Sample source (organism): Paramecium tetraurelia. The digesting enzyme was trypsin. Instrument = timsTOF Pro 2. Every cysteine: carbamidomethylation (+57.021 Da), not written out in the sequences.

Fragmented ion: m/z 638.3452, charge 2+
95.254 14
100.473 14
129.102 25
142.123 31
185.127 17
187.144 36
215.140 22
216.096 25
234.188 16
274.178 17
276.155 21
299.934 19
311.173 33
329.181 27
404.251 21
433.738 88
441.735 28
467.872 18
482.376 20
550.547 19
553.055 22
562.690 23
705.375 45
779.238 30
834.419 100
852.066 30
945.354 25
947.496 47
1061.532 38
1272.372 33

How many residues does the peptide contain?
Its length is 11 residues.

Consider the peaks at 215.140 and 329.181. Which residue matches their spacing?
Here the gap is 114.041, a match for asparagine (N) with its residue mass of 114.043.

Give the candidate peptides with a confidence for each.
#1 LTNLETNTIEK [0.99]

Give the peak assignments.
y2+: 276.155
y6+: 705.375
y7+: 834.419
y8+: 947.496
y9+: 1061.532
b2+: 215.140
b3+: 329.181
y1-H2O+: 129.102
b3-H2O+: 311.173
a2+: 187.144
int TN: 216.096

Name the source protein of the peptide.
Anaphase-promoting complex subunit 4 WD40 domain-containing protein (GSPATT00003940001, A0ECQ4), residues 383 to 393.

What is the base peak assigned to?
That's y7+ at m/z 834.419, in other words the last 7 residues (ETNTIEK), charge 1+.

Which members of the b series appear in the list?
b2 and b3.